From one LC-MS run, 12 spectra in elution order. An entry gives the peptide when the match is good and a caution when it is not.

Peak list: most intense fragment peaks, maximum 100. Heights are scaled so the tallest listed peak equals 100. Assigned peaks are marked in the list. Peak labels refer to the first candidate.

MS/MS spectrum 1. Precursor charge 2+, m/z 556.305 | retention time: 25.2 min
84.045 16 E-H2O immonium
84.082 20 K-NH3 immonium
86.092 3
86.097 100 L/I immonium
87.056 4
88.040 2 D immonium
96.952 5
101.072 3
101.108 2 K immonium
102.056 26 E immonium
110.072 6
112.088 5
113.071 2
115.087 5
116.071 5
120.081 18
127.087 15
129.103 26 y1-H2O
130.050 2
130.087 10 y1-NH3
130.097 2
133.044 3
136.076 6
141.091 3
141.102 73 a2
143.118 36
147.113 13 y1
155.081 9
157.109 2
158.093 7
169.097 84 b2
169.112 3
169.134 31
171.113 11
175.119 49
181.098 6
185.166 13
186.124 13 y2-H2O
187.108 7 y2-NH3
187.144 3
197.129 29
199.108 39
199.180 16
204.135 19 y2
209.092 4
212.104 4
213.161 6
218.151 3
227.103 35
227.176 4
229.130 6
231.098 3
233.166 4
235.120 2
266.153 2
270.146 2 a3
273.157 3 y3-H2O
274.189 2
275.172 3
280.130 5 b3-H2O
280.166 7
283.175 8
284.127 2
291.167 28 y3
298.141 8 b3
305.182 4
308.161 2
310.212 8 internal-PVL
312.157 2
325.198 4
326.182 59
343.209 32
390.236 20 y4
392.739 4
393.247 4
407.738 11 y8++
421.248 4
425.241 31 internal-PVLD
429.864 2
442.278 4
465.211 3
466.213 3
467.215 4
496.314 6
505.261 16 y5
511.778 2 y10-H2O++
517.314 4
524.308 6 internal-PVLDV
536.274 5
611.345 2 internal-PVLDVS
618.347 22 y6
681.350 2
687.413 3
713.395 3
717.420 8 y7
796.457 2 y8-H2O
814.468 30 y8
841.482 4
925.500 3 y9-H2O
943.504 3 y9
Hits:
1) APEPVLDVSGK (prob. 99%)
Modified residues: none
Monoisotopic mass: 1110.5921 Da
Cleavages seen: 9 of 10
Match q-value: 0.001
Peptide ends: one end was not made by the enzyme

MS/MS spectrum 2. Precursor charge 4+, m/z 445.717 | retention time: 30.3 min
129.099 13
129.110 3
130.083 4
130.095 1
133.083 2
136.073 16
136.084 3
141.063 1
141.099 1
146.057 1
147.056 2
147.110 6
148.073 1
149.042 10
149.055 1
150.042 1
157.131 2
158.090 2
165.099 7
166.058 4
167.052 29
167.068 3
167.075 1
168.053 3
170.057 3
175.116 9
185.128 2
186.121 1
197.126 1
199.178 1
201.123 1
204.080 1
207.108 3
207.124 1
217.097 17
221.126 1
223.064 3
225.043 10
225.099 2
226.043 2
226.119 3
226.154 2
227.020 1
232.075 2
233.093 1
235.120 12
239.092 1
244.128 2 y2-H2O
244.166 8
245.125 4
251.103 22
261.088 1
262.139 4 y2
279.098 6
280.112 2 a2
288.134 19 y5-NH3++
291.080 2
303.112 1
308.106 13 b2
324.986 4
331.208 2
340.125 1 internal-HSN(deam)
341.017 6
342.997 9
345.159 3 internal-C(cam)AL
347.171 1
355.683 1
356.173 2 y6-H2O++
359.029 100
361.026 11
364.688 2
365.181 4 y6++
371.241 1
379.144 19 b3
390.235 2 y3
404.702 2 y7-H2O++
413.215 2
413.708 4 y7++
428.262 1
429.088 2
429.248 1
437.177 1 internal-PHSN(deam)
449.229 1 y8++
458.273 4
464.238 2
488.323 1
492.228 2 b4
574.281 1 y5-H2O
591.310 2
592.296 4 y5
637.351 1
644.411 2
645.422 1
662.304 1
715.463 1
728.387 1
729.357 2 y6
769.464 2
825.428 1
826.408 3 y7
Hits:
1) FC(cam)ALIDYAPHSN(deam)KDK (prob. 95%)
Modified residues: carbamidomethylation on C2 and deamidation on N12
Monoisotopic mass: 1778.8298 Da
Cleavages seen: 9 of 14
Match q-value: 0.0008

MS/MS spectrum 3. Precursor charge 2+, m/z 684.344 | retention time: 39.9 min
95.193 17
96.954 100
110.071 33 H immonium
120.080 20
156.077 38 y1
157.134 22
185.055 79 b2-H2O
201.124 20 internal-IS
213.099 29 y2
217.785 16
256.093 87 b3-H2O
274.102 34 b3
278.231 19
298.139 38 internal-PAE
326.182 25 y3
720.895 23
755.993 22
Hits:
1) DSAISATPAEVLGH (prob. 80%)

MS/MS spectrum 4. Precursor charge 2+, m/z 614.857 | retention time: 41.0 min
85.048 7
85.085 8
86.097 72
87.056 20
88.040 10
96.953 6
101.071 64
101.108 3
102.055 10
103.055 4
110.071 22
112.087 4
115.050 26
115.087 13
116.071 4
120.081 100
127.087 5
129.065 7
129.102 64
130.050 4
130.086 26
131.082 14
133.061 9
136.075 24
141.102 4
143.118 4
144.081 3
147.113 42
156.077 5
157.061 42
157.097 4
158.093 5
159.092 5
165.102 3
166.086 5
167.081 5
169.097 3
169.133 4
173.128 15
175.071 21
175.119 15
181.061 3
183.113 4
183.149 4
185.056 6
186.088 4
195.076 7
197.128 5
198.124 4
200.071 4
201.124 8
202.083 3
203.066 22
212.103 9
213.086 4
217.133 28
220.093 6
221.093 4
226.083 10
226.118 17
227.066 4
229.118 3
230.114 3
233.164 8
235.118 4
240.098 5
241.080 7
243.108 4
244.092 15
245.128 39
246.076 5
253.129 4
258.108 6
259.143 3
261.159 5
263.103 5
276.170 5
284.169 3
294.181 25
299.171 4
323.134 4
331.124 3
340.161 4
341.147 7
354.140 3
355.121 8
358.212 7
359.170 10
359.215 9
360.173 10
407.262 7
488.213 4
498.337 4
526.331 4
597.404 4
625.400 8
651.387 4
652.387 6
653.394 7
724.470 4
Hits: unidentified

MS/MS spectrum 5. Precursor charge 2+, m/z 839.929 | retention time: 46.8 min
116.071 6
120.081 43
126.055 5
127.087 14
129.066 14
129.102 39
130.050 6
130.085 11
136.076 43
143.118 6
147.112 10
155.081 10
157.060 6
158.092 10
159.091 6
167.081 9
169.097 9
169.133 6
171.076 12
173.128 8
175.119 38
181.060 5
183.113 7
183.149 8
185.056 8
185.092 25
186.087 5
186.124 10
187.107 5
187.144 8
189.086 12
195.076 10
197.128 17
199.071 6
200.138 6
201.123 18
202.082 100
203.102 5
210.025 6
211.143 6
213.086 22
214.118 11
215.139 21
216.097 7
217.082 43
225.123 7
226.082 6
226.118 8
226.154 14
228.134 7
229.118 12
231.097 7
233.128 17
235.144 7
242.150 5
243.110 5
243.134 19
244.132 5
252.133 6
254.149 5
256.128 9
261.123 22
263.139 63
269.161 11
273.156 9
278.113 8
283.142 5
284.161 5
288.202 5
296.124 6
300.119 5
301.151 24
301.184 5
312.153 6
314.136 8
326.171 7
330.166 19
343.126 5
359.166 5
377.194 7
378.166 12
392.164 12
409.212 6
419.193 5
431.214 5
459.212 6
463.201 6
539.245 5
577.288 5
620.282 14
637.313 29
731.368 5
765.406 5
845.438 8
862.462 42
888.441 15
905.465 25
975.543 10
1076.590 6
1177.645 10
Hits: not identified

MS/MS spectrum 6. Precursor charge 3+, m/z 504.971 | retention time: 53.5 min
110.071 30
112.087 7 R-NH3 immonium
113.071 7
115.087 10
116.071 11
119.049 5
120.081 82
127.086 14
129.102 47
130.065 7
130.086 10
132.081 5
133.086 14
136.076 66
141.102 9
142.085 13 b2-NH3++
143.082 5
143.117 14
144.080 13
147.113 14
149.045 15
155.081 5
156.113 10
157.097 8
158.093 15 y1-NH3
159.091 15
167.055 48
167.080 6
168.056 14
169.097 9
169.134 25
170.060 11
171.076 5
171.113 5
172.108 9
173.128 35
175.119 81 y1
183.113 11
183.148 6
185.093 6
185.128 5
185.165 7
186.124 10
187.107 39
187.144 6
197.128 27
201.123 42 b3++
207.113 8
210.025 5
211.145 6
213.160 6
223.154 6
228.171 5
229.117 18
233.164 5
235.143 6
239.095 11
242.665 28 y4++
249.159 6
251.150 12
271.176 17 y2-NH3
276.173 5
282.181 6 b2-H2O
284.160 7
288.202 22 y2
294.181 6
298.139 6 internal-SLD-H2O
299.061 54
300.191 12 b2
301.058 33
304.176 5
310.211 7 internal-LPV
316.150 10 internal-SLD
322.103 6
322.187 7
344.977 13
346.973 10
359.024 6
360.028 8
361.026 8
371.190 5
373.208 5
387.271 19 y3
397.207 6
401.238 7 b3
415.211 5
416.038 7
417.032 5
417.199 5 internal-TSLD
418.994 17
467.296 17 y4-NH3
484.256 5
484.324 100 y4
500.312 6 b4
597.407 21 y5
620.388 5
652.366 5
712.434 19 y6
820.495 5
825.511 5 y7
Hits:
1) IK(cm)TVTSLDLPVLR (prob. 65%)
2) (cm)-IKTVTSLDLPVLR (prob. 5%)
Localization is not certain.

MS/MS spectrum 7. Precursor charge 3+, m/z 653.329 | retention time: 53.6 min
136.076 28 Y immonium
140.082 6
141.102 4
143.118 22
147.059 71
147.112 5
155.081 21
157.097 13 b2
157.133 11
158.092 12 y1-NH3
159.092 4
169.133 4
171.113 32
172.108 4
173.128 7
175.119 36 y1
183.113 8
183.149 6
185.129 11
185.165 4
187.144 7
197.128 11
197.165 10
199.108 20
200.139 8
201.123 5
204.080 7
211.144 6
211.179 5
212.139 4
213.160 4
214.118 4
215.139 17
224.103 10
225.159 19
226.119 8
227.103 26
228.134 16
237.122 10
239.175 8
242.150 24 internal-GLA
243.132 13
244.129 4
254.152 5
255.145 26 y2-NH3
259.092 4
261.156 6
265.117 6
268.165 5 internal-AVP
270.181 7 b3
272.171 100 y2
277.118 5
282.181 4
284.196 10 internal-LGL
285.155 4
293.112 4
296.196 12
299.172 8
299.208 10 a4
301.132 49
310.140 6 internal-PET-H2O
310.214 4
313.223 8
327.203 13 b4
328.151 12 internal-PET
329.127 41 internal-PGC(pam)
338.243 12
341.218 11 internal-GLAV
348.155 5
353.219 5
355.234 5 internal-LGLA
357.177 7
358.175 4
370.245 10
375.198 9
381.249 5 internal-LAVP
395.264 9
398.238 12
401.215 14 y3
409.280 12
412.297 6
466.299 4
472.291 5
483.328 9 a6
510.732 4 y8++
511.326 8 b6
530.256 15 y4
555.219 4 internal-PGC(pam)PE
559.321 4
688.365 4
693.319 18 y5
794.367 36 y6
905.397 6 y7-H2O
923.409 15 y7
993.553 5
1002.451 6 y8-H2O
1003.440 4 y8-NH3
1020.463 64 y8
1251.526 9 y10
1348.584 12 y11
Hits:
1) GVLGLAVPGC(pam)PETYEEPR (prob. 70%)

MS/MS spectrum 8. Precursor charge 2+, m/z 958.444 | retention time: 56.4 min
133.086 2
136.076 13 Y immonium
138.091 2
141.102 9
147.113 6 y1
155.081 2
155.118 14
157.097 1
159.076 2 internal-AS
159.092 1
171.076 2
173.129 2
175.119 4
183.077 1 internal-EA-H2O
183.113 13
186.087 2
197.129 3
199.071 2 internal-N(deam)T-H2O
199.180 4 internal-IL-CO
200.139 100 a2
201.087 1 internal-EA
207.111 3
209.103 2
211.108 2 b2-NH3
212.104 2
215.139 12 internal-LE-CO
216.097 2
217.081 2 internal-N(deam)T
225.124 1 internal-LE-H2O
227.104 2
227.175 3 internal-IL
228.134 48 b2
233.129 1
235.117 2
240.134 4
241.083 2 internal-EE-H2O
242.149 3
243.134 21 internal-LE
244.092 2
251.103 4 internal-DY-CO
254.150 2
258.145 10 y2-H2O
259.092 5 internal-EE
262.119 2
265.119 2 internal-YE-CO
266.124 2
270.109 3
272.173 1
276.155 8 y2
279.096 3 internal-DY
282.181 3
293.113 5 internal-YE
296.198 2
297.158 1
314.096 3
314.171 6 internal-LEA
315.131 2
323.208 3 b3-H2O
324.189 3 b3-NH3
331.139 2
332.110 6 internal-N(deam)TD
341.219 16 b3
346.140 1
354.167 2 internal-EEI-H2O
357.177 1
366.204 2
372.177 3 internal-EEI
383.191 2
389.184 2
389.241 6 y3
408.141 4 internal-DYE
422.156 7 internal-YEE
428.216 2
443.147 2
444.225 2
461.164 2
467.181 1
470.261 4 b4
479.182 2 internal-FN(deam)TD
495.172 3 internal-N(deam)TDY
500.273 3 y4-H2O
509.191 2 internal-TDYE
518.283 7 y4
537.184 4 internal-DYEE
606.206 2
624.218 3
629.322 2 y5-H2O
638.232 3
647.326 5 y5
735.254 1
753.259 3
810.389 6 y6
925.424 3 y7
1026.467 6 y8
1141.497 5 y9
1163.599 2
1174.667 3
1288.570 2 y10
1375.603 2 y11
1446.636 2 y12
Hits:
1) NILEASFN(deam)TDYEEIEK (prob. 99%)
Modified residues: deamidation on N8
Monoisotopic mass: 1914.8735 Da
Cleavages seen: 14 of 15
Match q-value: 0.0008

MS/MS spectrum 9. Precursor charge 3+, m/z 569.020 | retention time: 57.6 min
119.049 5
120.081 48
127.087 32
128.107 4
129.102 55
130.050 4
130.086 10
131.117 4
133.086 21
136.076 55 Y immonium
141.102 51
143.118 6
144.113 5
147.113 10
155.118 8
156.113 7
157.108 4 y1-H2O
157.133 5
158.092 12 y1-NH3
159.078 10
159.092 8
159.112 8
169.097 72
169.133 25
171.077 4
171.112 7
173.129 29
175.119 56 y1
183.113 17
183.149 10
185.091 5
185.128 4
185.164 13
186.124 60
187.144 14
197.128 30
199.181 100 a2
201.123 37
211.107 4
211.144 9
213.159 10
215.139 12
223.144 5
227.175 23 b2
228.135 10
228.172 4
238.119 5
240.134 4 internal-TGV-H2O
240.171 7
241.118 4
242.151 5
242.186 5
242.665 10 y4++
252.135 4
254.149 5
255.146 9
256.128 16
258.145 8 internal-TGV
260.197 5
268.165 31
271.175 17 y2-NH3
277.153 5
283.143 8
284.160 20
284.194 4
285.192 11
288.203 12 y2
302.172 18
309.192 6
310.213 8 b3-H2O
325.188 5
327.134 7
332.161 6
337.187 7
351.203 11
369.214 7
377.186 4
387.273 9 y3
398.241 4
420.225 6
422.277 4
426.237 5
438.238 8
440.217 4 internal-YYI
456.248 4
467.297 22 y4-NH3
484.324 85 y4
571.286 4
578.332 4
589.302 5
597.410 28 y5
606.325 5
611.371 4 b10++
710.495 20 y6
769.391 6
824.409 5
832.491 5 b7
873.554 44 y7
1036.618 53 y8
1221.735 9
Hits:
1) LITGVK(cam)YYILPVIR (prob. 70%)
2) LLTGVK(cam)YYILPVIR (prob. 5%)
Mass alone cannot separate the I and L versions.

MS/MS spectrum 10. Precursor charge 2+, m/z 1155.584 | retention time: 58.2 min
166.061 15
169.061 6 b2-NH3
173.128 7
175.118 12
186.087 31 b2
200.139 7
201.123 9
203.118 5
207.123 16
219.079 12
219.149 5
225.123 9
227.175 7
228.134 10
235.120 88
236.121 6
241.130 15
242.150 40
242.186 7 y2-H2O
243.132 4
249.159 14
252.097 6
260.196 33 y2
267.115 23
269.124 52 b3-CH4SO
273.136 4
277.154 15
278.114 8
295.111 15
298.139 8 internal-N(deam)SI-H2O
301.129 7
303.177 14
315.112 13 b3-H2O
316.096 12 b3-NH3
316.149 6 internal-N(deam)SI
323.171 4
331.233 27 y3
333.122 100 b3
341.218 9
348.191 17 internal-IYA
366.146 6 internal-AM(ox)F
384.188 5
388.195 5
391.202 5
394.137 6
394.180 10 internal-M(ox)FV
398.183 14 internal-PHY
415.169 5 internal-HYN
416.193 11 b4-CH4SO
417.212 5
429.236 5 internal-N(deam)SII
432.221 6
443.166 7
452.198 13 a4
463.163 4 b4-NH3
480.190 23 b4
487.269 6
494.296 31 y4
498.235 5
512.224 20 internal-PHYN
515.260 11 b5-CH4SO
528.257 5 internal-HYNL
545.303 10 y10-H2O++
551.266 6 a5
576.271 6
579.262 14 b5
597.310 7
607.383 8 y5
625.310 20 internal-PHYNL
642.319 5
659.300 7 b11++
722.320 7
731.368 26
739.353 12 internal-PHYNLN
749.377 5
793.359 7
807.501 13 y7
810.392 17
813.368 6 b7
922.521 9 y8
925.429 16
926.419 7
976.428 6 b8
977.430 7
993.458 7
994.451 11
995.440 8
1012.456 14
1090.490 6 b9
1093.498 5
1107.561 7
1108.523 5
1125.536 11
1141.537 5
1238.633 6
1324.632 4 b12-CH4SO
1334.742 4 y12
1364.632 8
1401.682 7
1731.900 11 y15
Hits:
1) NAM(ox)FVPHYNLNAN(deam)SIIYALK (prob. 50%)
2) NAM(ox)FVPHYNLNAN(deam)SILYALK (prob. 50%)
Mass alone cannot separate the I and L versions.

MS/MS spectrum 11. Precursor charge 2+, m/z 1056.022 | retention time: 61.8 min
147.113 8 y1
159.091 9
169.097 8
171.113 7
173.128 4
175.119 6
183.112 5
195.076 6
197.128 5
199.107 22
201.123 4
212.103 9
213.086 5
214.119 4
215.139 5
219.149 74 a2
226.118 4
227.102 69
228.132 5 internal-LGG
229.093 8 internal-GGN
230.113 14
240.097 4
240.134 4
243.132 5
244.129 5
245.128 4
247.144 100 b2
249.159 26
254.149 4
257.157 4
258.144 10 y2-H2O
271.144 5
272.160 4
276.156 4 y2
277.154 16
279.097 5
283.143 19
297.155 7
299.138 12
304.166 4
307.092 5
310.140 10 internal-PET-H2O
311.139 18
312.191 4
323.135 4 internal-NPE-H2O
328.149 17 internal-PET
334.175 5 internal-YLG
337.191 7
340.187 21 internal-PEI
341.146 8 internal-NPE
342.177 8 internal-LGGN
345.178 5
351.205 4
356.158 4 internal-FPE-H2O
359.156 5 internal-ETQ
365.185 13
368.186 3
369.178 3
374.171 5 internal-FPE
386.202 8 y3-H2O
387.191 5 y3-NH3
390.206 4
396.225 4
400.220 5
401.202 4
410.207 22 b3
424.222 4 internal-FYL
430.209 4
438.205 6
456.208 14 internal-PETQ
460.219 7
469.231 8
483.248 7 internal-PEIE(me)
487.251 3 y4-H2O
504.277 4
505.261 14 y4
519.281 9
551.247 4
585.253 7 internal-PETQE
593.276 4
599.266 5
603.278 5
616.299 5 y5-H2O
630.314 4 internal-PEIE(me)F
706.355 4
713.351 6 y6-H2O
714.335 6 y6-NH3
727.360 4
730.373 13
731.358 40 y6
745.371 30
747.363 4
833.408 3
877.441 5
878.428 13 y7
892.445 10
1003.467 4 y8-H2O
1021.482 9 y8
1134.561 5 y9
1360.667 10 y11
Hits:
1) VFYLGGNPEIE(me)FPETQEK (prob. 85%)
Modified residues: methylation on E11
Monoisotopic mass: 2110.0259 Da
Cleavages seen: 10 of 17
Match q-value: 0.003

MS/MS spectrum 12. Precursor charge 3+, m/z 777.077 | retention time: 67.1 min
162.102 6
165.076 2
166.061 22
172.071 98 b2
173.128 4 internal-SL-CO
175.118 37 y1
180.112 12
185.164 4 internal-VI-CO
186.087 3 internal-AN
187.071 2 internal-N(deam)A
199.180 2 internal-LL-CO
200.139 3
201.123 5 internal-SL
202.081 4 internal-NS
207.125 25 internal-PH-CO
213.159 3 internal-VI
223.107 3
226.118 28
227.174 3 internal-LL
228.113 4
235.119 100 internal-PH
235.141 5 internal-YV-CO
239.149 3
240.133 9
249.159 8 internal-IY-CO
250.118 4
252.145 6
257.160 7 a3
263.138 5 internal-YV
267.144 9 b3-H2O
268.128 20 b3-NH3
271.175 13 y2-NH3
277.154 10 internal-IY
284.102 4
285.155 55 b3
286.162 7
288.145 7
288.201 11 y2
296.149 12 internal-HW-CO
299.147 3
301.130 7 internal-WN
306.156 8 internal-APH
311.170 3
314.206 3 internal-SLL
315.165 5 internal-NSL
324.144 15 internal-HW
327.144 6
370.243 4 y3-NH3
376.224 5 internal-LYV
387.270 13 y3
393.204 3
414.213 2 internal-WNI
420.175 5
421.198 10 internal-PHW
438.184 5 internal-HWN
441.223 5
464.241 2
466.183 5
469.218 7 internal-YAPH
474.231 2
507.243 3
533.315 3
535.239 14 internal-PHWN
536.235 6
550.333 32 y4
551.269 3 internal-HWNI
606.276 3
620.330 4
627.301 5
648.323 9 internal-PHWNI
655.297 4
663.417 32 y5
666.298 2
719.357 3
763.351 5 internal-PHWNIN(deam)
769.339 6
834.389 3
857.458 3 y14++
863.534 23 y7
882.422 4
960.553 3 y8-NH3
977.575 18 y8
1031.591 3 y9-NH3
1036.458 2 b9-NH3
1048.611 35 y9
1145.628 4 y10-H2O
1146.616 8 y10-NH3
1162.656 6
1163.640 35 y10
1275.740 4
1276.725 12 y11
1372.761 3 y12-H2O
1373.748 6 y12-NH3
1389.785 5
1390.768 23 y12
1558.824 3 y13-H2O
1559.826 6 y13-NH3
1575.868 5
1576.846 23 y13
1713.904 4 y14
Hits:
1) NGIYAPHWNIN(deam)ANSLLYVIR (prob. 98%)
Modified residues: deamidation on N11
Monoisotopic mass: 2328.2015 Da
Cleavages seen: 15 of 19
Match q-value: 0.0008

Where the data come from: Digest: trypsin. For these spectra the fragmentation method was HCD.